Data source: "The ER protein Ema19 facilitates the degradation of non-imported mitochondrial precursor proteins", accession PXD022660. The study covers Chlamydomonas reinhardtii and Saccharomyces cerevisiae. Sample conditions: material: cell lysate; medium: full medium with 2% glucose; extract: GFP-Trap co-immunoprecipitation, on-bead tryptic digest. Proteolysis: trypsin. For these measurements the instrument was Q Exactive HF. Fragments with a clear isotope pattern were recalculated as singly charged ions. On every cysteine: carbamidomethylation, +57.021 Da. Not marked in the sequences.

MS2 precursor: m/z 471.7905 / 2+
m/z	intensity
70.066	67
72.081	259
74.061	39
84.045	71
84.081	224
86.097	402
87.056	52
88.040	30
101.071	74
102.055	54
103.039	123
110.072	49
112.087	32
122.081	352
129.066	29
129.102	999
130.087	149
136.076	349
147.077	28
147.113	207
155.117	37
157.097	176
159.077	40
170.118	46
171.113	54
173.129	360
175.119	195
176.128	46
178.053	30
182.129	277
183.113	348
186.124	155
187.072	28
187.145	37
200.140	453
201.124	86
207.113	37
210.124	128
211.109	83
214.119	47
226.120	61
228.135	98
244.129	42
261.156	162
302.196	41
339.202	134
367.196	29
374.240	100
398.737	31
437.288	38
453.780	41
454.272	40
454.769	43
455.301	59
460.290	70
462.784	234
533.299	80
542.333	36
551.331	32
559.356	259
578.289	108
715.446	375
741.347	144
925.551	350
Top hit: QVGVGKLNK, probability 0.99
Elemental formula: C41H75N13O12
Precursor mass error: +0.7 ppm
Explained intensity: 51%
Bonds covered: 5 of 8
Measured neutral mass: 941.566 Da
Peak identities: imm V (72.081) | imm Q-NH3 (84.045) | imm K-NH3 (84.081) | imm L/I (86.097) | imm N (87.056) | a1 (101.071) | y1-H2O (129.102) | y1-NH3 (130.087) | y1 (147.113) | a2 (200.140) | b2-H2O (210.124) | b2-NH3 (211.109) | int. GVG (214.119) | b2 (228.135) | y2-NH3 (244.129) | y2 (261.156) | b4-NH3 (367.196) | y3 (374.240) | b8^2 (398.737) | prec-H2O^2 (462.784) | y5-NH3 (542.333) | b6-H2O (551.331) | y5 (559.356) | y7 (715.446)